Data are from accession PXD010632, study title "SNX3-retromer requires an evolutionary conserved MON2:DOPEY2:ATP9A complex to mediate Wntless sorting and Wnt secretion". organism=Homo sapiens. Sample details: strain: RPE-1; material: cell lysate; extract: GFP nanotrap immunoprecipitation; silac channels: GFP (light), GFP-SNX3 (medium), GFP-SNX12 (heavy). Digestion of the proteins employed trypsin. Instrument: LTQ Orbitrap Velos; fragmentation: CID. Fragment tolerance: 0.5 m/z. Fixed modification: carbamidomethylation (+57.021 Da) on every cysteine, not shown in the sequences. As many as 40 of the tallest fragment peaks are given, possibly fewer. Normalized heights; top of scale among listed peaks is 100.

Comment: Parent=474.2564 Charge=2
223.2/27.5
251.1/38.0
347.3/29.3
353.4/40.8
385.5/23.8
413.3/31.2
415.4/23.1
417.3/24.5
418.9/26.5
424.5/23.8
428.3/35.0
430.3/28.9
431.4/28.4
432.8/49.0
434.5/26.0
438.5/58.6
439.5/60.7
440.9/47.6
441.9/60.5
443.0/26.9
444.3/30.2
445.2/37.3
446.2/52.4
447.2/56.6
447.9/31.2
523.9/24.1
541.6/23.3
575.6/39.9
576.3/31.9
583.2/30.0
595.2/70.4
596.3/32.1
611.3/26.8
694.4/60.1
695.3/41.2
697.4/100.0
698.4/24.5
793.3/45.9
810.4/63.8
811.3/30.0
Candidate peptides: {"HLNDDVVK(+8)": 0.99}
Modified residues: a heavy SILAC label on K8; Formula: C34[13C]6H66N10[15N]2O14; Mass error: +2.0 ppm; Protein's organism: Homo sapiens; Residues the ladder does not order: none
Fragment ions: 223.2 a2, 251.1 b2, 347.3 b3-18, 353.4 y3, 583.2 y5, 595.2 b5, 596.3 b5 iso1, 694.4 b6, 697.4 y6, 698.4 y6 iso1, 793.3 b7, 810.4 y7, 811.3 y7 iso1